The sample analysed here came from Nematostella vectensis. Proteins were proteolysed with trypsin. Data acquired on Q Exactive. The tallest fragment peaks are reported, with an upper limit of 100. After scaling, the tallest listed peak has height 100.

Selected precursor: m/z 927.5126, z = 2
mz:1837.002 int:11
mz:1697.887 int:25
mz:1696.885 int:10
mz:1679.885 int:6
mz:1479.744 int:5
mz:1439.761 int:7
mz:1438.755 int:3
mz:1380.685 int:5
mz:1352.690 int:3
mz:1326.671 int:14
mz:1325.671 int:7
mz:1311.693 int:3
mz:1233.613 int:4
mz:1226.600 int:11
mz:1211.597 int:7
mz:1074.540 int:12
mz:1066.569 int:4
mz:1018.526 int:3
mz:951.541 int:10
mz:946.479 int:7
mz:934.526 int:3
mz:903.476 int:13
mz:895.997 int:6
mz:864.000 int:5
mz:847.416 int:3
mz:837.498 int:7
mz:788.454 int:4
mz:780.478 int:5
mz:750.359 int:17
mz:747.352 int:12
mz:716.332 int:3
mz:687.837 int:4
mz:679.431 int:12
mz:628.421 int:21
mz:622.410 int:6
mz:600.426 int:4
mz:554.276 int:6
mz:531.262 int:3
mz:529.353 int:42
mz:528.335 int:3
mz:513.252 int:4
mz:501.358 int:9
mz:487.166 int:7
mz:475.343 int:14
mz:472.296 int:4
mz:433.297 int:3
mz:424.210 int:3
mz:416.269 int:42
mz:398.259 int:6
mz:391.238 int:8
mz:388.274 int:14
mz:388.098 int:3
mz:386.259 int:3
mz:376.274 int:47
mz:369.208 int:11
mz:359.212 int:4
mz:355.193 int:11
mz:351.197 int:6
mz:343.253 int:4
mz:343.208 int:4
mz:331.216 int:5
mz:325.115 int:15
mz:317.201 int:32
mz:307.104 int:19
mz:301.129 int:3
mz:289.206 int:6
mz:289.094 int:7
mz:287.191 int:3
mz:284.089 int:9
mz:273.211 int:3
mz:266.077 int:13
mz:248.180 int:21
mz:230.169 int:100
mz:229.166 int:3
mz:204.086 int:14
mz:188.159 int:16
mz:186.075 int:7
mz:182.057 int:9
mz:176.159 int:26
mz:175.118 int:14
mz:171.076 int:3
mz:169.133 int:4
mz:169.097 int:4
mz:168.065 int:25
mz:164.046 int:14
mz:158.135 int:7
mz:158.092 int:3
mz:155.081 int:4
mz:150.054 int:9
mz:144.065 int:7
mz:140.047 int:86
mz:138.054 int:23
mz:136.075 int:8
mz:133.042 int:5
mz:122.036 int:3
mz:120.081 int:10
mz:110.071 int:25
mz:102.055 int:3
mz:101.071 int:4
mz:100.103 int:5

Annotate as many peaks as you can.
y1 +K(+229.16) = 376.274; y2 +V = 475.343; y3 +F = 622.410; y4 +G = 679.431; y5 +T = 780.478; y6 +G = 837.498; y7 +N = 951.541; y8 +D = 1066.569; y9 +C(+57.02) = 1226.600; y10 +V = 1325.671; y11 +I = 1438.755; b1 +(+229.16)-S = 317.201; b2 +V = 416.269; b3 +I = 529.353; b4 +V = 628.421; b5 +C(+57.02) = 788.454; b6 +D = 903.476; b8 +NG = 1074.540; b2-H2O = 398.259; a1 = 289.206; a2 = 388.274; a3 = 501.358; a4 = 600.426; imm. F = 120.081; imm. C(cam) = 133.042; intact tag = 230.169

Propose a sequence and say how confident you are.
#1 (+229.16)-SVIVC(+57.02)DNGTGFVK(+229.16) (0.99)

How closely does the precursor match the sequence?
Expected m/z 927.5134; deviation -0.9 ppm.

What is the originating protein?
Uncharacterized protein (NEMVEDRAFT_v1g186733, A7S7W1), residues 7 to 19.

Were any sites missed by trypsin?
No missed sites.

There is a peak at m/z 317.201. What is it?
Ion b1 is the peak at m/z 317.201: the first residue (S), charge 1+.